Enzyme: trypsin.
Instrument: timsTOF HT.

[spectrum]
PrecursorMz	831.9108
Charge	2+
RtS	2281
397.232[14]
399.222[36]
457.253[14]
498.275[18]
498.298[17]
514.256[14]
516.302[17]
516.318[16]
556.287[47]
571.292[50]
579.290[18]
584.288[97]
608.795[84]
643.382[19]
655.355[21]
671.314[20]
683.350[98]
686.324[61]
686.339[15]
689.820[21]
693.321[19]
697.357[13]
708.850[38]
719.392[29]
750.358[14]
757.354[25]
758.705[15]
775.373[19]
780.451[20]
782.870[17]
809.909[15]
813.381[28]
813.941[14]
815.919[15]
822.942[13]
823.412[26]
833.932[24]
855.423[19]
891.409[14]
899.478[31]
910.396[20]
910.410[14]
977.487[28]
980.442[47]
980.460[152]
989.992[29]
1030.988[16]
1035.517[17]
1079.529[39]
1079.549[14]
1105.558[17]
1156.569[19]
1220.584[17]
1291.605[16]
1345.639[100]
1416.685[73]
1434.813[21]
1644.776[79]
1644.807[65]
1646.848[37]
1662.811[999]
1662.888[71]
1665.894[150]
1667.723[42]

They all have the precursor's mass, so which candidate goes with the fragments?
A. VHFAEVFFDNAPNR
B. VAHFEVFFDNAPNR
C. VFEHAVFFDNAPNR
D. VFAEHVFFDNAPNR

D - VFAEHVFFDNAPNR. Totals of matched b and y ions: 8 for A, 8 for B, 10 for C and 12 for D.

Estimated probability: 99%
Labelled peaks:
* 457.253 = y4
* 571.292 = y5
* 686.324 = y6
* 980.460 = y8
* 1079.529 = y9
* 608.795 = y10++
* 1345.639 = y11
* 1416.685 = y12
* 708.850 = y12++
* 584.288 = b5
* 683.350 = b6
* 977.487 = b8
* 556.287 = a5
* 655.355 = a6
* 1662.811 = prec